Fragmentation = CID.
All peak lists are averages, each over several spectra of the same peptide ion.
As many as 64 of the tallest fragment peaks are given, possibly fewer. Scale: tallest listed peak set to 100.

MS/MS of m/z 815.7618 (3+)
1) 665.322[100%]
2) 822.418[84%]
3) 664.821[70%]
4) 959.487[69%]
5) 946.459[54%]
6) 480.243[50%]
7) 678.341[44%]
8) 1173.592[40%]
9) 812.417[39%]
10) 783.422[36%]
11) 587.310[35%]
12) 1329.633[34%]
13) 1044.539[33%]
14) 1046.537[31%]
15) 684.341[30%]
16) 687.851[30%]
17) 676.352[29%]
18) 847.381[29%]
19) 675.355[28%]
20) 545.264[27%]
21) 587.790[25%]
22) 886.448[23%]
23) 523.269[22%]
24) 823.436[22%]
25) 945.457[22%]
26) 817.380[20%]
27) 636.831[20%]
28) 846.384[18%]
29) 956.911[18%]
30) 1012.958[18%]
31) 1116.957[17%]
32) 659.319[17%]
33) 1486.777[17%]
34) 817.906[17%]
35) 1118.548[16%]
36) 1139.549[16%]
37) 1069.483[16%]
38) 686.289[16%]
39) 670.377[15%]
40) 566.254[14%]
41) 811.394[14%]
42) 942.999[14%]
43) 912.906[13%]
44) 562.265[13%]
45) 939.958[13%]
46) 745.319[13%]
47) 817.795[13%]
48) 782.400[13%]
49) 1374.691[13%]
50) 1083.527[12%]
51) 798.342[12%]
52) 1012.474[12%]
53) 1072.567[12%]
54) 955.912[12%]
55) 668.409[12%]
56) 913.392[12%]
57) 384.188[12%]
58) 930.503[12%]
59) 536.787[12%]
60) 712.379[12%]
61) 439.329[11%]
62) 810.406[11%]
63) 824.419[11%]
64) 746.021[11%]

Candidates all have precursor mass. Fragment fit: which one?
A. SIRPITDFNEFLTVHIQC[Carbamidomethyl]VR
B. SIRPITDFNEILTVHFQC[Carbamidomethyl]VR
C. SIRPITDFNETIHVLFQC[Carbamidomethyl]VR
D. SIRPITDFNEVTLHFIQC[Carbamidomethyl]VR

Candidate D. Matched b and y ions stand at 11 for A, 12 for B, 11 for C and 17 for D.

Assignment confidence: confident, 99%
Labelled peaks:
* 480.243 = y7++
* 536.787 = y8++
* 562.265 = y4+
* 587.310 = b10++
* 636.831 = b11++
* 668.409 = b6+
* 675.355 = y5+
* 678.341 = b12-H2O++
* 783.422 = b7+
* 812.417 = b14++
* 822.418 = y6+
* 930.503 = b8+
* 939.958 = y15++
* 959.487 = y7+
* 1044.539 = b9+
* 1072.567 = y8+
* 1173.592 = b10+
* 1486.777 = b13+